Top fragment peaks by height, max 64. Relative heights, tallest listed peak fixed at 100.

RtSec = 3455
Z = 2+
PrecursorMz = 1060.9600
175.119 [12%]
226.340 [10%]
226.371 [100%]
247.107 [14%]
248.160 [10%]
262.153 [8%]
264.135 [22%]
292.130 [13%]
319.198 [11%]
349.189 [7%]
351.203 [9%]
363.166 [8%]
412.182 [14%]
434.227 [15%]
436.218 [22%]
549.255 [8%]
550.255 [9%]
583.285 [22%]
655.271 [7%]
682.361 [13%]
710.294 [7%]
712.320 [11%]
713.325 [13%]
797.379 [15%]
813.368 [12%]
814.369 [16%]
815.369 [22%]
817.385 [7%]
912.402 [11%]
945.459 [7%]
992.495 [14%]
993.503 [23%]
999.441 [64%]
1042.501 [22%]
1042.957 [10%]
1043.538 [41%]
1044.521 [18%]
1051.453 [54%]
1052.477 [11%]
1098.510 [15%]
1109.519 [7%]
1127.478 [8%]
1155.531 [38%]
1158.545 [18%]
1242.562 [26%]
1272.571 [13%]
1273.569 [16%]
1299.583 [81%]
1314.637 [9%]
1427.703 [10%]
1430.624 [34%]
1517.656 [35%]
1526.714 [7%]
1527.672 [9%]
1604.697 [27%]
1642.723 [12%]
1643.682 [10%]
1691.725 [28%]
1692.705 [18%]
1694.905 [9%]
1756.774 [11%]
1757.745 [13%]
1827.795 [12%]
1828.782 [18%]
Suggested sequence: N(+0.98)GVGTSSSMGSGVSDDVFSSSR
How sure: 0.90
Modifications: deamidation on N1; Formula: C83H133N25O38S; Intensity explained: 39%; Source protein: Desmoplakin (DSP, P15924); Protein's organism: Homo sapiens; Residues whose order the peaks leave open: N1-T5
Fragment assignments: y13 (1299.58) | y9 (999.44) | y11 (1155.53) | y15 (1517.66) | y14 (1430.62) | y17 (1691.73) | y16 (1604.70) | y12 (1242.56) | y5 (583.29) | y4 (436.22) | y7 (797.38) | y10 (1098.51) | b5-H2O (412.18) | y6 (682.36) | y1 (175.12) | y8 (912.40) | y2 (262.15)

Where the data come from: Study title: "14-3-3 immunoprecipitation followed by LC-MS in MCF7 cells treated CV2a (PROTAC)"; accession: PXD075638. Sample source (organism): Homo sapiens. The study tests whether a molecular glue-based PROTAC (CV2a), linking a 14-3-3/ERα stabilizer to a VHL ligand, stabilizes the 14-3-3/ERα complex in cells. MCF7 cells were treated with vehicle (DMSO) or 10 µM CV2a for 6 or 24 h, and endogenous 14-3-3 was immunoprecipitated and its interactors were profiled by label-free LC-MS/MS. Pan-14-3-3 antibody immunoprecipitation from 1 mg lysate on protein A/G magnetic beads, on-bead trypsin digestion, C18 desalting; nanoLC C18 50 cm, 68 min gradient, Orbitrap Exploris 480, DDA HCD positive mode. Recorded for this sample: strain: MCF7; material: cells; extract: pan-14-3-3 immunoprecipitation. For digestion, trypsin was used. The peptide ions were fragmented by HCD; the mass spectrometer was Orbitrap Exploris 480.